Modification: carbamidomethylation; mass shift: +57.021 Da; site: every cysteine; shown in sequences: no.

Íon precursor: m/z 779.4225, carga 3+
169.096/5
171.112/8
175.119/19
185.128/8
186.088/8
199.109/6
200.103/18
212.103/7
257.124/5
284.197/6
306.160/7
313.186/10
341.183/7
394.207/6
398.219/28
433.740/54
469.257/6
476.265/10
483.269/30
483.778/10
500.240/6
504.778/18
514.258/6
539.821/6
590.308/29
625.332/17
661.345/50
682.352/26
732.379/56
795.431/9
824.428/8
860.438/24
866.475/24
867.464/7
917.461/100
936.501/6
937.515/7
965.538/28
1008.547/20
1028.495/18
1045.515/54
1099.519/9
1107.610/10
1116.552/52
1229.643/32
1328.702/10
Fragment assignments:
y1 175.119
y2 306.160
y4 476.265
y5 590.308
y6 661.345
y7 732.379
y8 860.438
y9 917.461
y10 1045.515
y11 1116.552
y12 1229.643
y13 1328.702
b4 341.183
b7 625.332
b9 824.428
b10 937.515
b11 1008.547
b12 1107.610
y10-NH3 1028.495
y11-NH3 1099.519
b5-H2O 394.207
a4 313.186
int(AP) 169.096
int(VA) 171.112
int(IA) 185.128
int(AN) 186.088
int(PT) 199.109
int(AQ) 200.103
int(AQG) 257.124
int(IAV) 284.197
Top hit: AAPTANVAQIAVLAQGQAANGLMR (confidence 0.99)
Modified residues: none; Calculated mass: 2335.2430 Da; Explained intensity: 70%; Bonds covered: 16 of 23; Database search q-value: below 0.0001; Source protein: Parvulin-like PPIase (CCNA_01971, A0A0H3C975); Precursor neutral mass: 2335.246 Da; Order not fixed by the main ion series: A1-T4, A5-V7, A8-Q9, G21-L22

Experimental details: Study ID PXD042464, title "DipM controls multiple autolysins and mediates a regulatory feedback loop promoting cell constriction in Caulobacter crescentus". The sample comes from Caulobacter vibrioides. Sample details: strain: NA1000 derivative; material: cells; extract: anti-FLAG co-immunoprecipitation after formaldehyde crosslinking. The proteins were cleaved with trypsin. Run on Q Exactive Plus, fragmented with HCD.